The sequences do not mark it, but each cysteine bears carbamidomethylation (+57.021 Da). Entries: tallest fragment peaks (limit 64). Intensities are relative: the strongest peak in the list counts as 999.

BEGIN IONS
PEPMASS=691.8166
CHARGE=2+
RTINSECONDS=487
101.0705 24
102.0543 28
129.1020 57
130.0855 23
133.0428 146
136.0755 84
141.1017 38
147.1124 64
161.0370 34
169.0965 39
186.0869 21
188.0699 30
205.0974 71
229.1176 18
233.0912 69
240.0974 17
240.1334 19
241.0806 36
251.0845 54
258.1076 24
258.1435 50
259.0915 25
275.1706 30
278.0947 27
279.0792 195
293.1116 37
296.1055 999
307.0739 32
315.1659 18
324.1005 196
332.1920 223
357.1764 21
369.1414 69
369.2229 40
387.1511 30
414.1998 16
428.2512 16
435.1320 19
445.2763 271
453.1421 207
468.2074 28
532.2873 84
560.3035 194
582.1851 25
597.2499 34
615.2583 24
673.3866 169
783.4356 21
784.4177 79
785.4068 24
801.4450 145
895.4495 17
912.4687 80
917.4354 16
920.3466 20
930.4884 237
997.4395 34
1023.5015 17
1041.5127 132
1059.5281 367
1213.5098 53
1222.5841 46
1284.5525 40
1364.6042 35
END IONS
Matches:
* CYEEQLDLGQK	99%
Mods: only the fixed ones
Elemental formula: C58H91N15O22S
Precursor mass error: +0.2 ppm
Share of listed intensity explained: 80%
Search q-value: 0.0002
Order not shown by the fragments: none
Peak identities: 147.1124 [y1], 275.1706 [y2], 332.1920 [y3], 445.2763 [y4], 560.3035 [y5], 673.3866 [y6], 801.4450 [y7], 930.4884 [y8], 1059.5281 [y9], 1222.5841 [y10], 324.1005 [b2], 453.1421 [b3], 582.1851 [b4], 129.1020 [y1-H2O], 130.0855 [y1-NH3], 258.1435 [y2-NH3], 315.1659 [y3-NH3], 428.2512 [y4-NH3], 783.4356 [y7-H2O], 784.4177 [y7-NH3], 912.4687 [y8-H2O], 1041.5127 [y9-H2O], 435.1320 [b3-H2O], 920.3466 [b7-H2O], 133.0428 [a1], 296.1055 [a2], 186.0869 [int GQ], 229.1176 [int LD], 240.0974 [int EQ-H2O], 241.0806 [int EE-H2O], 258.1076 [int EQ], 259.0915 [int EE], 293.1116 [int YE], 357.1764 [int QLD], 369.1414 [int EEQ-H2O], 387.1511 [int EEQ], 414.1998 [int DLGQ], 101.0705 [imm. Q], 102.0543 [imm. E], 136.0755 [imm. Y]

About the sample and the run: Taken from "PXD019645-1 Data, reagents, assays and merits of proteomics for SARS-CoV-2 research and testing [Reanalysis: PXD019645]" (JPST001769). Protease: trypsin. The peptides were measured on Orbitrap Fusion Lumos.